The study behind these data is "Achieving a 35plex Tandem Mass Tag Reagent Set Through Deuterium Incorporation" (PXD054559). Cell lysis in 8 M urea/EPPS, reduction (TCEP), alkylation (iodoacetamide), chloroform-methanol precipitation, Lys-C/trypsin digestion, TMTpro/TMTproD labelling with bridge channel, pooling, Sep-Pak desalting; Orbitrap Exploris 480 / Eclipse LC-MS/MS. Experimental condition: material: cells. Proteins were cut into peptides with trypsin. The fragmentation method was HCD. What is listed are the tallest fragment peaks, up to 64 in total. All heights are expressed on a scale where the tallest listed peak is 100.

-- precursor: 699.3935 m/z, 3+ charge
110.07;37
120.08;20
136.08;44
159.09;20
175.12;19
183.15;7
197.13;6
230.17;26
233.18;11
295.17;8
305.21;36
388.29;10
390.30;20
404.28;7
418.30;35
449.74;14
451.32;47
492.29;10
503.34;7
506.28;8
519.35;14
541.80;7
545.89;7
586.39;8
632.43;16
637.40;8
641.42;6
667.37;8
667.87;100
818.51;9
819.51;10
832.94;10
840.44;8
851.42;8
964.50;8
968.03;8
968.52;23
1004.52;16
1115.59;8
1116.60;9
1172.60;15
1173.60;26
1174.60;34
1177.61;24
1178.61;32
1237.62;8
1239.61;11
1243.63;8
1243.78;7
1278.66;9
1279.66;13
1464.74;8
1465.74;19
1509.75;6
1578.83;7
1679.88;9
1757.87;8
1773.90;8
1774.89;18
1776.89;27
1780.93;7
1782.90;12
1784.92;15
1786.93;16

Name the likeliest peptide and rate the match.
[TMTpro]-LTLWYYSEERK[TMTpro] - high, 99%

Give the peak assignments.
451.32 (y1), 1115.59 (y6), 1278.66 (y7), 1464.74 (y8), 418.30 (b1), 519.35 (b2), 632.43 (b3), 818.51 (b4), 390.30 (a1), 136.08 (imm(Y)), 159.09 (imm(W)), 305.21 (tag ion), 1116.60 (y6 isotope), 1279.66 (y7 isotope)

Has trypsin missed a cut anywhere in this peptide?
1; cleavage was missed after R10.

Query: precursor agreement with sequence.
The computed m/z is 699.3939; the error is therefore -0.6 ppm.

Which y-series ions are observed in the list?
y1, y6, y7 and y8.